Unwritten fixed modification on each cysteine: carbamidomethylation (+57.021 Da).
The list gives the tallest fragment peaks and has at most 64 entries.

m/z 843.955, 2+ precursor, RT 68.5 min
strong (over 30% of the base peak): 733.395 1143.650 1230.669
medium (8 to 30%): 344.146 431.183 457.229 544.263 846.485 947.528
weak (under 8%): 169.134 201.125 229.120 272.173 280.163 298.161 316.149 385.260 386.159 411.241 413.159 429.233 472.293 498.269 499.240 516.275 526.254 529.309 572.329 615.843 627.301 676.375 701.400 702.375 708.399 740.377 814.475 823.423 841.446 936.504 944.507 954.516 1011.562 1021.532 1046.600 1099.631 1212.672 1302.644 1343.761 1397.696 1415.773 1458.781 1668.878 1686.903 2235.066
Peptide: DIDLSPVTIGFGSIPR
Confidence: 99%
PTMs: none
Annotated peaks: 1143.65 = y11+, 1230.67 = y12+, 733.40 = y7+, 344.15 = b3+, 947.53 = y9+, 544.26 = b5+, 457.23 = b4+, 846.49 = y8+, 201.13 = a2+, 229.12 = b2+, 572.33 = y11++, 272.17 = y2+, 1686.90 = precursor+, 429.23 = a4+, 529.31 = y5+, 676.38 = y6+, 954.52 = b9+, 1046.60 = y10+, 1458.78 = y14+, 316.15 = a3+, 526.25 = b5-H2O+, 936.50 = b9-H2O+, 1343.76 = y13+, 615.84 = y12++, 841.45 = b8+, 740.38 = b7+, 1212.67 = y12-H2O+, 823.42 = b8-H2O+, 472.29 = y4+, 385.26 = y3+, 1302.64 = b13+

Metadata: The proteins underwent trypsin digestion.